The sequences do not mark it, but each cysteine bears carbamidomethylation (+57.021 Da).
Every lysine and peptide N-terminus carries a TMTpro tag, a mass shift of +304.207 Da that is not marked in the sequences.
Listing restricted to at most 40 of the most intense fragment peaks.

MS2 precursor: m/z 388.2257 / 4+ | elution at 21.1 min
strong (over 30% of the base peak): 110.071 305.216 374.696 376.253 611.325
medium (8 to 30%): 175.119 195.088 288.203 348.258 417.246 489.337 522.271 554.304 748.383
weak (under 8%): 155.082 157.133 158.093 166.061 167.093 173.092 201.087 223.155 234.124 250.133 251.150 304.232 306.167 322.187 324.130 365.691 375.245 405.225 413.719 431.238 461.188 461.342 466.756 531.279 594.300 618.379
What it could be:
#1 AIEALHGHELR	99%
Mods: only the fixed ones
Theoretical neutral mass: 1548.8697 Da
Precursor error: +2.6 ppm
Explained intensity: 95%
Backbone bonds with an ion: 10 of 10
Source protein: RNA-binding protein 14 (RBM14, Q96PK6)
Precursor neutral mass: 1548.874 Da
Stretches of unproven order: none
Ion assignments: {"Imm-H": 110.07, "y1-NH3": 158.09, "HG-CO internal": 167.09, "EA-CO internal": 173.09, "y1": 175.12, "HG internal": 195.09, "EA internal": 201.09, "LH-CO internal": 223.16, "y6+++": 250.13, "LH internal": 251.15, "y2": 288.20, "whole tag": 305.22, "y5++": 306.17, "ALH internal": 322.19, "GHE internal": 324.13, "a1": 348.26, "y6-H2O++": 365.69, "y6++": 374.70, "b1": 376.25, "y3": 417.25, "y7++": 431.24, "HGHE internal": 461.19, "a2": 461.34, "y8++": 466.76, "b2": 489.34, "y9-H2O++": 522.27, "y9++": 531.28, "y4": 554.30, "y5-NH3": 594.30, "y5": 611.33, "b3": 618.38, "y6": 748.38}

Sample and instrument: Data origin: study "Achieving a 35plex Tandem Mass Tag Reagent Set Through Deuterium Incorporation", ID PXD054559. Organism(s): Homo sapiens. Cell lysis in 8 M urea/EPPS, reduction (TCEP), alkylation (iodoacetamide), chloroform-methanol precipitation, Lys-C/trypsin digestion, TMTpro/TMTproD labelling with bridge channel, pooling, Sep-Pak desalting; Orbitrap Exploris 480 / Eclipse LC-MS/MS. Conditions of this sample: material: cells. Protease: trypsin. For these spectra the fragmentation method was HCD.